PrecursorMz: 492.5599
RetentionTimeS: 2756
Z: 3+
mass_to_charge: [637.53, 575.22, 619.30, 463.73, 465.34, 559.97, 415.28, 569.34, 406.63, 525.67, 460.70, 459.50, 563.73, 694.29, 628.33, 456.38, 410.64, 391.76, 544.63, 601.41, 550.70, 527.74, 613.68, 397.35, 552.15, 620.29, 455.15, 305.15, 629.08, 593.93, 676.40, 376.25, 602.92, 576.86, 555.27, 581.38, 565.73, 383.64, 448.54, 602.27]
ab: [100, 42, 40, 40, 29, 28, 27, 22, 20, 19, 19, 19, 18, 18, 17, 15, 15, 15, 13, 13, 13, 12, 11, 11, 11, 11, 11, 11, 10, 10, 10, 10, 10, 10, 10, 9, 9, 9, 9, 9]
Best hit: DSSKEFYENAGTK
Confidence: secure, 99%
Calculated monoisotopic mass: 1474.6576 Da
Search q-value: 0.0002
From protein: Putative monoglyceride lipase (mgl1, O94305)
Residues: 225-237
Precursor neutral mass: 1474.658 Da
Interpreted peaks: y11++ 637.53, y6 619.30, y8++ 465.34, b6 694.29, y7++ 391.76, b9++ 550.70, y6 iso1 620.29, y3 305.15, y10++ 593.93, y4 376.25

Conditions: The sample was sourced from Schizosaccharomyces pombe OY26. Sample conditions: strain: oy26; material: whole cell lysate; extract: in-gel digest with AspN. Digestion: Asp-N. The measurements used LTQ Orbitrap Elite as the mass spectrometer and CID for fragmentation. MS2 resolution: low (0.5 m/z tolerance).